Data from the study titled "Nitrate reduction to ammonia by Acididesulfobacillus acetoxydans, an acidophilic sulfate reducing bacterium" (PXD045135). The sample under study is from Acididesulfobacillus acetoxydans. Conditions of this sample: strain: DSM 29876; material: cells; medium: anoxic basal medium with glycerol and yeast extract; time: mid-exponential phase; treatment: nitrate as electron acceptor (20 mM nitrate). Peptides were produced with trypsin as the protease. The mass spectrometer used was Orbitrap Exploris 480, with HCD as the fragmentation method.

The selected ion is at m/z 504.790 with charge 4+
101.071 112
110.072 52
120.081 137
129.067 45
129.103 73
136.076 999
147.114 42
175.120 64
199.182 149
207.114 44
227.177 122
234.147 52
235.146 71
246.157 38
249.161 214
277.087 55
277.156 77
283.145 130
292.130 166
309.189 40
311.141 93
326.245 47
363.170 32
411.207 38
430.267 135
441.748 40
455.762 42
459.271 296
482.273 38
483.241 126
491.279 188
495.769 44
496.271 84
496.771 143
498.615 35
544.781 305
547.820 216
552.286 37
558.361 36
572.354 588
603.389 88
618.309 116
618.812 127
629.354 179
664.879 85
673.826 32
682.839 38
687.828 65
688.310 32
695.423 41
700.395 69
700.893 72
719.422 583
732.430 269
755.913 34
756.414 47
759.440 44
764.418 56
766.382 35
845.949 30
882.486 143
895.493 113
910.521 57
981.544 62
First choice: LLVYQAAYLASQHKPVSK (prob. 99%)
Modified residues: none
Elemental formula: C94H150N24O25
Share of listed intensity explained: 42%
Bond coverage: 14 of 17
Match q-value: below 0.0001
Protein's organism: Acididesulfobacillus acetoxydans
Annotation:
| m/z | ion |
|---|---|
| 101.07 | imm. Q |
| 110.07 | imm. H |
| 129.10 | y1-18 |
| 136.08 | imm. Y |
| 147.11 | y1 |
| 199.18 | a2 |
| 227.18 | b2 |
| 234.15 | y2 |
| 326.25 | b3 |
| 363.17 | internal-YQA |
| 430.27 | y4 |
| 455.76 | y8^2+ |
| 482.27 | y9-18^2+ |
| 491.28 | y9^2+ |
| 547.82 | y10^2+ |
| 558.36 | y5 |
| 629.35 | y11^2+ |
| 664.88 | y12^2+ |
| 695.42 | y6 |
| 700.40 | y13^2+ |
| 700.89 | y13^2+ M+1 |
| 755.91 | y14-17^2+ |
| 756.41 | y14-17^2+ M+1 |
| 759.44 | b7 |
| 764.42 | y14^2+ |
| 845.95 | y15^2+ |
| 895.49 | y16^2+ |
| 910.52 | y8 |
| 981.54 | y9 |
Likely interfering peptide: GAYFINVAR/2 at m/z 505.78, with b2 129.07, y1 175.12, y2 246.16, b3 292.13, y4 459.27, b5 552.29, y5 572.35, y6 719.42, y7 882.49